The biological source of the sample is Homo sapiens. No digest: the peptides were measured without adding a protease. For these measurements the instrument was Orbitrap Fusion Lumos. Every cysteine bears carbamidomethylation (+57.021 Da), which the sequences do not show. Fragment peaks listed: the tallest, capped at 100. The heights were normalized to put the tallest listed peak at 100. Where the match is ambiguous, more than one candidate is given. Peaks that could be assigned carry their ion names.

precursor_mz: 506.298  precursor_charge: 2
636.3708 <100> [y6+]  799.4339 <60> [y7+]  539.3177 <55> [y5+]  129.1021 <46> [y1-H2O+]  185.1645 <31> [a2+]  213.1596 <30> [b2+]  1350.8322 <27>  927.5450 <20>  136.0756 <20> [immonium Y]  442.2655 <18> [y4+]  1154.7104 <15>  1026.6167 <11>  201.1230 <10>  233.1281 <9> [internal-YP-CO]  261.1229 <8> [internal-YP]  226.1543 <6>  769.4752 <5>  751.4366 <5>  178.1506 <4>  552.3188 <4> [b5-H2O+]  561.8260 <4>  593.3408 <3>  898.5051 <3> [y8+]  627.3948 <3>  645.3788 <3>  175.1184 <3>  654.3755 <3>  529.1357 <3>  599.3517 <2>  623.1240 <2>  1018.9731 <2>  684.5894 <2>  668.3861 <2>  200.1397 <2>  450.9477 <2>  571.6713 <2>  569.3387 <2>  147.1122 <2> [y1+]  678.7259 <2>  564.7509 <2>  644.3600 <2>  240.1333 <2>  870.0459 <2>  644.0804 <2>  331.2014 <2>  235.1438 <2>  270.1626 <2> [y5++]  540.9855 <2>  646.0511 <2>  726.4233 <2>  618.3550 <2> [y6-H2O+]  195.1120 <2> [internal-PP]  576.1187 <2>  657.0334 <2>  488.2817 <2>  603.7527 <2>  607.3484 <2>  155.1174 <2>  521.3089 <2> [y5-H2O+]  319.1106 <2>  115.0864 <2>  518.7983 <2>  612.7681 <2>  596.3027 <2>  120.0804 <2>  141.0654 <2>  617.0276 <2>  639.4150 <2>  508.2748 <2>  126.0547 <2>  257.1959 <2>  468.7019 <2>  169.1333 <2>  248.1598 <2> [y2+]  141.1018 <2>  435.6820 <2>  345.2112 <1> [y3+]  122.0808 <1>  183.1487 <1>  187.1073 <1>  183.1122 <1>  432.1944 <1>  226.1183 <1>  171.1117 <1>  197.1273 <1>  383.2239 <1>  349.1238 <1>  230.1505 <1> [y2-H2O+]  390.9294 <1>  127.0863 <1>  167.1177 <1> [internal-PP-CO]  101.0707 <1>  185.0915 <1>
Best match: IVYPPPPTK
Estimated probability: 99%
Formula: C50H78N10O12 | Theoretical neutral mass: 1010.5801 Da | Bond coverage: 8 of 8 | Source protein: Sentrin-specific protease 7 (SENP7, Q9BQF6) | Residues whose order the peaks leave open: none